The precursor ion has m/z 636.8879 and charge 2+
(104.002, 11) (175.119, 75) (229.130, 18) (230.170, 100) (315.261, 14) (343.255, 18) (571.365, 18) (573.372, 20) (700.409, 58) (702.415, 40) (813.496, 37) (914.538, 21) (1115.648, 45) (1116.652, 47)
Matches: {"[+229.1629]-LLDELTLAR": "99%"}
Modifications: a TMT 6/10/11-plex tag on the N-terminus
Formula: C54[13C]4H102N13[15N]O17
Theoretical neutral mass: 1271.7652 Da
Mass error: -3.1 ppm
Bonds covered: 6 of 8
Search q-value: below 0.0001
Source protein: Keratin 15 (krt15, B0UYS0)
Location: 216-224
Observed mass: 1271.761 Da
Interpreted peaks:
y1	175.12
y2-NH3	229.13
whole tag	230.17
a1	315.26
b1	343.26
b3	571.37
y5	573.37
b4	700.41
y6	702.42
b5	813.50
b6	914.54

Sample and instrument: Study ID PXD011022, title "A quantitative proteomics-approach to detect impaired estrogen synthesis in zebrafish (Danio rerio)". The sample is from Danio rerio. Recorded for this sample: material: testis; time: 21 days exposure. The protein sample was treated with trypsin for digestion. Spectrometer: Q Exactive.